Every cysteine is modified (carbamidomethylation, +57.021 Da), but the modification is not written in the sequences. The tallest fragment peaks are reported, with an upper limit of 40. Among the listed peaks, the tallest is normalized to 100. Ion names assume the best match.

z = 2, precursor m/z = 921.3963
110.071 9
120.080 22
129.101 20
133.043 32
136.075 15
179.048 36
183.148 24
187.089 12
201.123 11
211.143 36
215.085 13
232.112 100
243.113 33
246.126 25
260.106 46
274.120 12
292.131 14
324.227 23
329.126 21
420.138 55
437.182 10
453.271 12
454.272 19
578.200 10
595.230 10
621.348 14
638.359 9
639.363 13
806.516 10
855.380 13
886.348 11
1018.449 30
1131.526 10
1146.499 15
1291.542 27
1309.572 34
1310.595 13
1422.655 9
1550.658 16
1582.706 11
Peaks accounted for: 179.05: y1, 292.13: y2, 886.35: y6, 1146.50: y8, 1309.57: y9, 1422.66: y10, 1582.71: y11, 260.11: b2, 420.14: b3, 1550.66: b11, 274.12: y2-H2O, 1291.54: y9-H2O, 133.04: a1, 232.11: a2, 437.18: internal CIY, 595.23: internal RCYD, 120.08: F immonium, 136.08: Y immonium
Hits:
  CVCIYFLRCYDIC | 0.99
Molecular formula: C80H120N20O22S4
Monoisotopic mass: 1840.7769 Da
Precursor mass error: +0.6 ppm
Matched intensity: 56%
Backbone bonds with an ion: 7 of 12
Observed mass: 1840.778 Da

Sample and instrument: Sample conditions: run type: standard. Fragment ions were generated by HCD. No biological sample was used; the peptides were synthesised.